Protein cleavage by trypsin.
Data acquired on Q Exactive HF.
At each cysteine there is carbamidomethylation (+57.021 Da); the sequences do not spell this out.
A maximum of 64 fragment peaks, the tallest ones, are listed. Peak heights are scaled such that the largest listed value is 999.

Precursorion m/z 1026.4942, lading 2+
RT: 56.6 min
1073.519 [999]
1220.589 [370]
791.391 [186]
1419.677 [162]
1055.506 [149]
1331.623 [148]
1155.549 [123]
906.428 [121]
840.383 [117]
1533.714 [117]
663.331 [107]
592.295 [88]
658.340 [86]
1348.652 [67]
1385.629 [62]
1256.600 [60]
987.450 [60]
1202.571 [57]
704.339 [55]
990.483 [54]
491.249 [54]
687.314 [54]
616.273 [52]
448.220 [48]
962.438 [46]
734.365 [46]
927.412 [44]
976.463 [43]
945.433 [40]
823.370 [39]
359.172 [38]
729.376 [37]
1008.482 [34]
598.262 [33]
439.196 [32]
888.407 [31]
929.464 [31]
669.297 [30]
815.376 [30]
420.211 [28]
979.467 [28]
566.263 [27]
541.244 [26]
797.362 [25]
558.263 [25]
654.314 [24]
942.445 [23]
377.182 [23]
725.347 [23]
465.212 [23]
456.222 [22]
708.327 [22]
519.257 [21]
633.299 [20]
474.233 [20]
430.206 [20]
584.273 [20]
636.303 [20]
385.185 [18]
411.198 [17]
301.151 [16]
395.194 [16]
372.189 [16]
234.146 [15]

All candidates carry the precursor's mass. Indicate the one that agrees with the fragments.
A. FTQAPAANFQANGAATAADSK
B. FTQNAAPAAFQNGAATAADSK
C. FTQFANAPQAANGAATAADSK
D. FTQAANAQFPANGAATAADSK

It is D, FTQAANAQFPANGAATAADSK. Totals of matched b and y ions: 10 for A, 10 for B, 9 for C and 19 for D.

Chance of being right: 99%
Annotated peaks:
234.146	y2
301.151	int(TQA)
359.172	b3-H2O
372.189	int(TQAA)
377.182	b3
385.185	int(QAAN)
411.198	int(PANGA)
420.211	y4
430.206	b4-H2O
448.220	b4
491.249	y5
519.257	b5
592.295	y6
616.273	b6-NH3
633.299	b6
663.331	y7
687.314	b7-NH3
704.339	b7
734.365	y8
791.391	y9
815.376	b8-NH3
888.407	y10-NH3
962.438	b9-NH3
976.463	y11
979.467	b9
1055.506	y12-H2O
1073.519	y12
1202.571	y13-H2O
1220.589	y13
1331.623	y14-NH3
1348.652	y14
1419.677	y15
1533.714	y16